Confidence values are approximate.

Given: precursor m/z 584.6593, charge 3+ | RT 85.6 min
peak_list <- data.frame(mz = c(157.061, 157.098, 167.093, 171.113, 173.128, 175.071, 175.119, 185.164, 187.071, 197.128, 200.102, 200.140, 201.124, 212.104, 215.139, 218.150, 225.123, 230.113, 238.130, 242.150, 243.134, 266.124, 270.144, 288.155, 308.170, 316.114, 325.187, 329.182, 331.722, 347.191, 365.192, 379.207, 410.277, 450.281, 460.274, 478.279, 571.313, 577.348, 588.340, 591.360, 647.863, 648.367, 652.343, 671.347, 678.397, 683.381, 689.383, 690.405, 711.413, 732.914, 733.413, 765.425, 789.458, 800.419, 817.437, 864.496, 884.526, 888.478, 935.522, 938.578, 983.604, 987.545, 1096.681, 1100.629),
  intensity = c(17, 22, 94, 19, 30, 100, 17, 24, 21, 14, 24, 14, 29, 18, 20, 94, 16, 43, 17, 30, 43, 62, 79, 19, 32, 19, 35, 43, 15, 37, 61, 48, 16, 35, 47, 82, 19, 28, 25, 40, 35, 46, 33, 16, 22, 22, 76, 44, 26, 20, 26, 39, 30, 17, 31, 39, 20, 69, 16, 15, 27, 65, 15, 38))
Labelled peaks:
218.150,y(2)+ +AK
347.191,y(3)+ +E
460.274,y(4)+ +L
588.340,y(5)+ +Q
689.383,y(6)+ +T
817.437,y(7)+ +Q
888.478,y(8)+ +A
987.545,y(9)+ +V
1100.629,y(10)+ +L
647.863,y(11)++ +H(cam)
683.381,y(12)++ +A
732.914,y(13)++ +V
789.458,y(14)++ +L
175.071,b(2)+ +SS
288.155,b(3)+ +L
652.343,b(6)+ +VAH(cam)
765.425,b(7)+ +L
864.496,b(8)+ +V
935.522,b(9)+ +A
200.140,y(2)-H2O+
201.124,y(2)-NH3+
329.182,y(3)-H2O+
571.313,y(5)-NH3+
800.419,y(7)-NH3+
157.061,b(2)-H2O+
270.144,b(3)-H2O+
171.113,int(VA)
200.102,int(AQ)
212.104,int(QT-H2O)
215.139,int(LE-CO)
225.123,int(LE-H2O)
230.113,int(QT)
238.130,int(AH(cam)-CO)
242.150,int(QL)
243.134,int(LE)
266.124,int(AH(cam))
308.170,int(H(cam)L)
365.192,int(VAH(cam))
379.207,int(AH(cam)L)
478.279,int(LVAH(cam))
648.367,y(11)++ M+1
733.413,y(13)++ M+1
Leading candidate: SSLVAH(cam)LVAQTQLEAK - fairly confident, 90%
Modifications: carbamidomethylation on H6 | Formula: C76H130N22O25 | Calculated monoisotopic mass: 1750.9577 Da | Mass error: -1.0 ppm | Bond coverage: 13 of 15 | Protein: Histone-like DNA-binding protein (Rmet_4742, Q1LE22) | Species: Cupriavidus metallidurans | Observed mass: 1750.956 Da | Order taken from the database: A15-K16

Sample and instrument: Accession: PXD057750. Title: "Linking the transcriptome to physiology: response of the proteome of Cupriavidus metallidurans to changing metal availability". The origin of the sample is Cupriavidus metallidurans CH34. The sample: medium: Tris-buffered mineral salt medium with sodium gluconate. Protein cleavage by trypsin. For these measurements the instrument was Orbitrap Exploris 480 and fragmentation was done by HCD.